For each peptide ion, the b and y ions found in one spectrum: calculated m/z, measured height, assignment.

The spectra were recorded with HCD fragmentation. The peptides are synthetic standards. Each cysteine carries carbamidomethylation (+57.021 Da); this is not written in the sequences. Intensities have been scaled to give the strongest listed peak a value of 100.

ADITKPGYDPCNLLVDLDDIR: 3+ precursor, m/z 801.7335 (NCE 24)
m/z 175.119 | int 4 | label y1
m/z 187.071 | int 3 | label b2
m/z 288.203 | int 16 | label y2
m/z 300.155 | int 5 | label b3
m/z 401.203 | int 20 | label b4
m/z 403.230 | int 4 | label y3
m/z 423.222 | int 3 | label y7(2+)
m/z 479.764 | int 3 | label y8(2+)
m/z 518.257 | int 11 | label y4
m/z 529.298 | int 12 | label b5
m/z 631.341 | int 15 | label y5
m/z 666.798 | int 16 | label b12(2+)
m/z 721.869 | int 18 | label y12(2+)
m/z 723.340 | int 50 | label b13(2+)
m/z 746.368 | int 69 | label y6
m/z 779.882 | int 15 | label b14(2+)
m/z 829.416 | int 5 | label b15(2+)
m/z 845.436 | int 100 | label y7
m/z 846.436 | int 39 | label b8
m/z 886.930 | int 1 | label b16(2+)
m/z 937.951 | int 20 | label y16(2+)
m/z 958.520 | int 69 | label y8
m/z 961.463 | int 27 | label b9
m/z 1001.999 | int 5 | label y17(2+)
m/z 1052.523 | int 7 | label y18(2+)
m/z 1071.604 | int 9 | label y9
m/z 1109.065 | int 3 | label y19(2+)
m/z 1185.647 | int 8 | label y10
m/z 1218.546 | int 5 | label b11
m/z 1332.589 | int 7 | label b12
m/z 1442.731 | int 3 | label y12
m/z 1445.673 | int 4 | label b13

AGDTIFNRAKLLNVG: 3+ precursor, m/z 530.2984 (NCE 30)
m/z 129.066 | int 49 | label b2
m/z 175.108 | int 15 | label y2
m/z 244.093 | int 25 | label b3
m/z 289.151 | int 8 | label y3
m/z 345.140 | int 20 | label b4
m/z 402.235 | int 5 | label y4
m/z 458.225 | int 5 | label b5
m/z 492.801 | int 5 | label y9(2+)
m/z 515.319 | int 8 | label y5
m/z 566.335 | int 52 | label y10(2+)
m/z 594.330 | int 4 | label b11(2+)
m/z 622.877 | int 34 | label y11(2+)
m/z 650.872 | int 9 | label b12(2+)
m/z 673.401 | int 79 | label y12(2+)
m/z 707.894 | int 35 | label b13(2+)
m/z 730.915 | int 66 | label y13(2+)
m/z 759.425 | int 100 | label y14(2+)
m/z 875.437 | int 4 | label b8
m/z 984.595 | int 3 | label y9

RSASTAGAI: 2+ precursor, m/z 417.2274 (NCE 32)
m/z 132.102 | int 57 | label y1
m/z 203.139 | int 11 | label y2
m/z 287.651 | int 5 | label b6(2+)
m/z 315.178 | int 1 | label b3
m/z 316.162 | int 2 | label b7(2+)
m/z 402.210 | int 3 | label b4
m/z 503.257 | int 19 | label b5
m/z 574.294 | int 12 | label b6
m/z 590.314 | int 1 | label y7
m/z 631.316 | int 100 | label b7
m/z 702.353 | int 54 | label b8

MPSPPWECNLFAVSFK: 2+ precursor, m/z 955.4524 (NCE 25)
m/z 229.101 | int 3 | label b2
m/z 316.133 | int 7 | label b3
m/z 381.213 | int 13 | label y3
m/z 749.363 | int 3 | label y12(2+)
m/z 797.890 | int 100 | label y13(2+)
m/z 841.406 | int 23 | label y14(2+)
m/z 889.932 | int 10 | label y15(2+)
m/z 1085.545 | int 3 | label y9
m/z 1497.719 | int 7 | label y12

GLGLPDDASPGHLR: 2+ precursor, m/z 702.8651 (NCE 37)
m/z 171.113 | int 33 | label b2
m/z 175.119 | int 10 | label y1
m/z 228.134 | int 74 | label b3
m/z 288.203 | int 4 | label y2
m/z 341.218 | int 2 | label b4
m/z 425.262 | int 2 | label y3
m/z 482.283 | int 3 | label y4
m/z 484.233 | int 1 | label y9(2+)
m/z 532.760 | int 13 | label y10(2+)
m/z 579.336 | int 39 | label y5
m/z 666.368 | int 18 | label y6
m/z 737.405 | int 40 | label y7
m/z 852.432 | int 30 | label y8
m/z 967.459 | int 19 | label y9
m/z 1064.512 | int 100 | label y10
m/z 1234.617 | int 4 | label y12

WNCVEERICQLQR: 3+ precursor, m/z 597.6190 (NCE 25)
m/z 175.119 | int 4 | label y1
m/z 301.130 | int 11 | label b2
m/z 303.178 | int 2 | label y2
m/z 416.262 | int 2 | label y3
m/z 461.160 | int 5 | label b3
m/z 487.272 | int 6 | label y7(2+)
m/z 544.320 | int 4 | label y4
m/z 551.793 | int 19 | label y8(2+)
m/z 616.314 | int 35 | label y9(2+)
m/z 665.848 | int 35 | label y10(2+)
m/z 704.351 | int 5 | label y5
m/z 745.864 | int 100 | label y11(2+)
m/z 802.885 | int 71 | label y12(2+)
m/z 808.869 | int 4 | label b12(2+)
m/z 817.435 | int 2 | label y6